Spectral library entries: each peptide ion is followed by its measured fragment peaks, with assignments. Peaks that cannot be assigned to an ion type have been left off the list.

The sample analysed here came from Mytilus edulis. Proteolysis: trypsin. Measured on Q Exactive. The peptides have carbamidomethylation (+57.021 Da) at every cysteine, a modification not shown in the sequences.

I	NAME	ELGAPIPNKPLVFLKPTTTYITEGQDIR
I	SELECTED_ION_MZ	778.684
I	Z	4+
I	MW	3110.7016
Peak	m/z (Th)	rel_int	Ion
1	215.139	37	a2
2	225.123	39	b2-H2O
3	226.119	14	GAP internal
4	231.097	4	TE internal
5	243.134	9	b2
6	282.145	23	b3-H2O
7	288.202	67	y2
8	300.155	17	b3
9	310.211	8	PLV internal
10	325.186	12	IPN internal
11	340.196	30	PNK internal
12	343.196	7	a4
13	353.182	12	b4-H2O
14	371.190	8	b4
15	457.279	9	PLVF internal
16	550.334	7	PIPNK internal
17	563.318	4	b6-H2O
18	570.362	4	PLVFL internal
19	588.309	66	y5
20	649.402	21	PNKPLV internal
21	698.459	8	PLVFLK internal
22	717.353	43	y6
23	818.398	100	y7
24	931.481	31	y8
25	1094.540	11	y9
26	1096.598	12	y19++
27	1195.592	8	y10
28	1266.189	14	y22++
29	1296.640	4	y11
30	1494.742	58	y13
Confidence in the match: near certain, 99%

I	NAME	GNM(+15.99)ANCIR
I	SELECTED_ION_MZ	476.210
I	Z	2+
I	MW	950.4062
Peak	m/z (Th)	rel_int	Ion
1	86.097	14	imm. L/I
2	87.055	4	imm. N
3	144.076	4	a2
4	155.045	20	b2-NH3
5	158.092	7	y1-NH3
6	172.071	37	b2
7	175.119	53	y1
8	191.084	8	M(+15.99)A-CO internal
9	219.079	4	M(+15.99)A internal
10	255.108	12	b3-CH4SO
11	262.085	4	NM(+15.99) internal
12	275.081	4	NC internal
13	288.202	18	y2
14	302.080	25	b3-NH3
15	319.106	14	b3
16	326.145	5	b4-CH4SO
17	346.118	4	ANC internal
18	358.678	27	y6-CH4SO++
19	382.165	10	y6-NH3++
20	390.676	4	y6++
21	431.207	7	y3-NH3
22	444.207	7	prec-CH4SO++
23	448.233	44	y3
24	545.250	16	y4-NH3
25	562.276	82	y4
26	616.287	6	y5-NH3
27	633.312	100	y5
28	716.348	31	y6-CH4SO
29	780.348	12	y6
Confidence in the match: near certain, 99%

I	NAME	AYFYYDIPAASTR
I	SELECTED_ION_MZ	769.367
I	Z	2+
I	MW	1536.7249
Peak	m/z (Th)	rel_int	Ion
1	120.080	81	imm. F
2	136.075	83	imm. Y
3	141.101	6	PA-CO internal
4	158.092	3	y1-NH3
5	169.096	4	PA internal
6	175.118	17	y1
7	207.112	57	a2
8	235.107	57	b2
9	240.133	7	PAA internal
10	276.165	2	y2
11	279.096	2	YD internal
12	283.143	33	YF-CO internal
13	299.138	5	YY-CO internal
14	311.137	15	YF internal
15	327.131	5	YY internal
16	363.196	6	y3
17	382.174	25	b3
18	442.159	12	YYD internal
19	474.200	5	YFY internal
20	505.272	4	y5
21	585.298	17	y6-NH3
22	589.225	7	FYYD internal
23	602.323	100	y6
24	715.407	67	y7
25	830.432	47	y8
26	976.474	4	y9-NH3
27	993.495	54	y9
28	1156.557	36	y10
29	1303.623	14	y11
Confidence in the match: near certain, 99%

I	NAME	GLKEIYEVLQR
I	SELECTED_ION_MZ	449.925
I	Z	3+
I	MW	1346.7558
Peak	m/z (Th)	rel_int	Ion
1	101.071	4	imm. Q
2	102.055	23	imm. E
3	112.087	2	imm. R-NH3
4	136.075	100	imm. Y
5	143.117	23	a2
6	158.091	5	y1-NH3
7	171.112	18	b2
8	175.118	39	y1
9	185.163	7	VL-CO internal
10	208.633	5	y3++
11	213.157	3	VL internal
12	240.133	7	KE-H2O internal
13	242.150	7	LQ internal
14	258.143	4	KE internal
15	265.117	5	YE-CO internal
16	281.194	4	b3-H2O
17	286.150	20	y2-NH3
18	293.112	8	YE internal
19	299.206	5	b3
20	303.176	36	y2
21	353.216	4	LKE-H2O internal
22	371.228	8	LKE internal
23	399.233	8	y3-NH3
24	410.237	13	b4-H2O
25	416.260	81	y3
26	428.248	23	b4
27	513.335	5	a5
28	515.327	63	y4
29	523.321	4	b5-H2O
30	534.289	4	KEIY internal
31	541.332	27	b5
32	626.360	18	y5-H2O
33	644.369	39	y5
34	704.396	9	b6
35	807.431	4	y6
36	833.441	8	b7
Confidence in the match: near certain, 99%